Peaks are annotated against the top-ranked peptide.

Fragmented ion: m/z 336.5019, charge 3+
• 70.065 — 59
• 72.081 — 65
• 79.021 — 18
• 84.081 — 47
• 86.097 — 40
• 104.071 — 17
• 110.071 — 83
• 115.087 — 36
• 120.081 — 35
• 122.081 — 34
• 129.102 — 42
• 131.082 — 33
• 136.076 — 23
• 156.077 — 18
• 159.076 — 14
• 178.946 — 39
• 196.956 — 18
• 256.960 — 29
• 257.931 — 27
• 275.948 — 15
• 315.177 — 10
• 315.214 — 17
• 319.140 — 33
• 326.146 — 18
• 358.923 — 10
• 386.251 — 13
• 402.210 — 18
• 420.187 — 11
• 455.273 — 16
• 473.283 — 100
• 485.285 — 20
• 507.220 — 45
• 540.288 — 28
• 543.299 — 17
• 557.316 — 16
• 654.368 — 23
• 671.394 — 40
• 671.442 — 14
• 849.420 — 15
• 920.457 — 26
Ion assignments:
319.140: y2 +HY
420.187: y3 +T
507.220: y4 +S
849.420: y7 +RSV
920.457: y8 +A
159.076: b2 +SA
315.177: b3 +R
402.210: b4 +S
131.082: a2
326.146: int. STH
72.081: immonium V
110.071: immonium H
136.076: immonium Y
Assignment: SARSVSTHY
Probability: 0.99
Modifications: none | Chemical formula: C42H66N14O15 | Matched intensity: 33% | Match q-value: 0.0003 | Protein match: Zinc finger protein 462 (ZNF462, Q96JM2) | Position in protein: 854-862 | Taxon: Homo sapiens | Observed mass: 1006.484 Da | Order not fixed by the main ion series: H8-Y9

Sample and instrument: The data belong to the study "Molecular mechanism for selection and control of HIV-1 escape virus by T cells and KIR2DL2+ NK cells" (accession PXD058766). The study's record names Homo sapiens and Human immunodeficiency virus 1. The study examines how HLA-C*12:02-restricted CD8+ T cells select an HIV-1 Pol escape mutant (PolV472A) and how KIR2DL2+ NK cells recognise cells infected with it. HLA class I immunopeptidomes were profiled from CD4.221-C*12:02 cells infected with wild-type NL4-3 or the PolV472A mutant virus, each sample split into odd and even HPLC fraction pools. Recorded for this sample: strain: CD4.221-C*12:02; material: B lymphoblastoid cells; treatment: HIV-1 NL4-3 PolV472A infection; genotype: virus Pol V472A mutant; time: 3 days post infection; extract: HLA class I peptides (W6/32 immunoprecipitation); fraction: even fraction pool. The experiment did not involve protease digestion of the sample. Acquisition was done on Q Exactive HF.